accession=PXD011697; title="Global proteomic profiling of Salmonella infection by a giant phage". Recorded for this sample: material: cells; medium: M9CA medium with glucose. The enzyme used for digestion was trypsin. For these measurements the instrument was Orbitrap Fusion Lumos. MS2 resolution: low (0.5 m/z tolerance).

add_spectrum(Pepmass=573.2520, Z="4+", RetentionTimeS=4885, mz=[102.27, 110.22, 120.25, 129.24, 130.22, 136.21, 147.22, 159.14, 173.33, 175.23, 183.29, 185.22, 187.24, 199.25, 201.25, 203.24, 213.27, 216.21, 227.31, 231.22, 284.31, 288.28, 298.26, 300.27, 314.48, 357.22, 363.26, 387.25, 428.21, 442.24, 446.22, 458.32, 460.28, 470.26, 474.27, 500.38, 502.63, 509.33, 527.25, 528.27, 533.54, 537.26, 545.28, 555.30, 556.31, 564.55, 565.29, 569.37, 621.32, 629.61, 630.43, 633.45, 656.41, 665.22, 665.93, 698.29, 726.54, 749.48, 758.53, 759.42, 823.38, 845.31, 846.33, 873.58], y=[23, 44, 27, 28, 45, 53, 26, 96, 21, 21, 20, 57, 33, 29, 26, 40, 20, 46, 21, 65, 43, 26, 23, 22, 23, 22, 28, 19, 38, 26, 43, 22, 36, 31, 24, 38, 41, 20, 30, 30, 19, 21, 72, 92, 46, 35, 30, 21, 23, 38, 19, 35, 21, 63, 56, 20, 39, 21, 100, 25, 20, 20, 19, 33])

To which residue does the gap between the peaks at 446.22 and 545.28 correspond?
The gap amounts to 99.06; the matching residue is valine (V) at residue mass 99.07.

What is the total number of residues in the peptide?
It has 18 residues.

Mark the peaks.
147.22 is y1 | 284.31 is y2 | 470.26 is y3 | 569.37 is y4 | 698.29 is y5 | 845.31 is y6 | 665.22 is y10++ | 758.53 is y11++ | 873.58 is y13++ | 231.22 is b2 | 446.22 is b4 | 545.28 is b5 | 129.24 is y1-H2O | 203.24 is a2 | 110.22 is imm. H | 120.25 is imm. F | 159.14 is imm. W

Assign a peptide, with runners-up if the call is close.
DDSQVTEWAEM[Oxidation]HFEVWHK (near certain, 99%)

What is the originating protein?
Uncharacterized protein (SPN3US_0215, G5DEV8), residues 72 to 89.